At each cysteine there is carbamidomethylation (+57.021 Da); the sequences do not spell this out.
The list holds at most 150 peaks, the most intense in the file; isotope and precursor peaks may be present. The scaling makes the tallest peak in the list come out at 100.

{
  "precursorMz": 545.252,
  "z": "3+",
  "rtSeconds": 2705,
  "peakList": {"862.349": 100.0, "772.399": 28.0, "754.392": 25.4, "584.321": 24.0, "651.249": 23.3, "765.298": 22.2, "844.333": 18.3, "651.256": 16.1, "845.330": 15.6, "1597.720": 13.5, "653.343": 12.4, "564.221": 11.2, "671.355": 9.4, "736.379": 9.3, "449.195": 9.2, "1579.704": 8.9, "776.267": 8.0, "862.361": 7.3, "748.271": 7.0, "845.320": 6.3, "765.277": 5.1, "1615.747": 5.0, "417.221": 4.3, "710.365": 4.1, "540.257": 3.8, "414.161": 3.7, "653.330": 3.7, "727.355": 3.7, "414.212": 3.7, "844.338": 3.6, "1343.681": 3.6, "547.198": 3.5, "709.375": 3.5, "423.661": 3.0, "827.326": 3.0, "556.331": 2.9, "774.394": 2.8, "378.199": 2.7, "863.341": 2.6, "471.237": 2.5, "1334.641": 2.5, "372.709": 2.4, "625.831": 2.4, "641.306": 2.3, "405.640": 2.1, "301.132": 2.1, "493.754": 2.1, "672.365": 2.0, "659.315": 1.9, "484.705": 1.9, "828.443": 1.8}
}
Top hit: YHLGLSTPNSDNCR
Confidence in the match: confident, 99%
Mods: only the fixed ones; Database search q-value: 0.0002
Marked peaks: 449.195 y3; 564.221 y4; 651.249 y5; 765.298 y6; 862.349 y7; 301.132 b2; 414.212 b3; 471.237 b4; 584.321 b5; 671.355 b6; 772.399 b7; 547.198 y4-NH3; 748.271 y6-NH3; 844.338 y7-H2O; 845.320 y7-NH3; 653.343 b6-H2O; 754.392 b7-H2O; 414.161 int PNSD

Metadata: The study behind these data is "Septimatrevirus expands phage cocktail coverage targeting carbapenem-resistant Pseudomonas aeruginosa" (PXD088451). Septimatrevirus and Pbunavirus phages were isolated and characterized for host range against carbapenem-resistant Pseudomonas aeruginosa, cytotoxicity and cocktail stability. Proteomics was used to characterize a purified phage preparation (virion proteins); a single run is deposited. The protease used was trypsin. Mass spectrometer: timsTOF HT.